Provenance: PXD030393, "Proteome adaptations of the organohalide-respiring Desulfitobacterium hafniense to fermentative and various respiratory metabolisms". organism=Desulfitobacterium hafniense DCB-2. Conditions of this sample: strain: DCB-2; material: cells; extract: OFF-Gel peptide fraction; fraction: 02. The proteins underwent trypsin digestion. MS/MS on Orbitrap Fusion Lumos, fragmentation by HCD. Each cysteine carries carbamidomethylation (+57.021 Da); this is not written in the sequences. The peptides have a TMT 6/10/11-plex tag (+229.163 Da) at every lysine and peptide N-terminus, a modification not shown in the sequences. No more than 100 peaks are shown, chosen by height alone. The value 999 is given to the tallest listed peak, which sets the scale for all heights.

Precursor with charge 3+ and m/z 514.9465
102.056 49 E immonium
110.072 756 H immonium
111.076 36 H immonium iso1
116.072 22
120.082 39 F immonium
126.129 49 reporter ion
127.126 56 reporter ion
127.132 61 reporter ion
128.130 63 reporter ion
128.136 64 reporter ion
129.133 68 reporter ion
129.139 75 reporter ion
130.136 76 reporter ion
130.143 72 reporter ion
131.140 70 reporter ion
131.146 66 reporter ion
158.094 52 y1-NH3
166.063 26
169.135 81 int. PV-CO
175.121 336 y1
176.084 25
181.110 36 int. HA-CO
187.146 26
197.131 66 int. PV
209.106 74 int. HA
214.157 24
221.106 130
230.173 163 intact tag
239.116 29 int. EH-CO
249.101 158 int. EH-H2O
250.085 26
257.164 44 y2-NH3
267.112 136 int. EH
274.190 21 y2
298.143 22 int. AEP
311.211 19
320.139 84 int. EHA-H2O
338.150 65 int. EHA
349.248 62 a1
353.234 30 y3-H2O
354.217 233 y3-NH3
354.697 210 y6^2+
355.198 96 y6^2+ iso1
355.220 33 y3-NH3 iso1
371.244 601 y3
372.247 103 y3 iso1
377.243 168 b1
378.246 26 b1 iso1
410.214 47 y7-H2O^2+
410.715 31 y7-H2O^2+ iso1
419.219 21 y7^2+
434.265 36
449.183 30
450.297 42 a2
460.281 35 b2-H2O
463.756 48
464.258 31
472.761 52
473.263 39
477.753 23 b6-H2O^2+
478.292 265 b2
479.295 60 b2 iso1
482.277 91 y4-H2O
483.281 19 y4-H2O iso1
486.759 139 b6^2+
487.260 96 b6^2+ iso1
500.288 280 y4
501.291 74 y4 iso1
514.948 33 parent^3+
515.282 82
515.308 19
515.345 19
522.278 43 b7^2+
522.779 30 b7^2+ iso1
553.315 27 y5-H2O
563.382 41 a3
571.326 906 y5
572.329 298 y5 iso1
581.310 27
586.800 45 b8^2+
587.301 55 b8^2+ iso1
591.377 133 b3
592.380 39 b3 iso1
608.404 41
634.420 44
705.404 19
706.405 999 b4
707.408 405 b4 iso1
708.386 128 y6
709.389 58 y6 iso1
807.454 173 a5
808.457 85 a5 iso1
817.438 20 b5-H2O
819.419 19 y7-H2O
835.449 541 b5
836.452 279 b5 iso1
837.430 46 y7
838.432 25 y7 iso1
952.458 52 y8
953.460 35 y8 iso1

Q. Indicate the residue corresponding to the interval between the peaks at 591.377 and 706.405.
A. Gap 115.028: aspartate (D), residue mass 115.027.

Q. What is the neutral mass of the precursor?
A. From (m/z − 1.00728) × 3 we get 1541.818 Da.

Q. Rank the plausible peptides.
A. FTLDEHAEPVR
Confidence: very strong

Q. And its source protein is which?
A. Uncharacterized protein (Dhaf_1557, B8FP82), residues 264 to 274.

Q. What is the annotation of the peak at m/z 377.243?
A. You are looking at b1 at m/z 377.243, which corresponds to the first residue (F), charge 1+.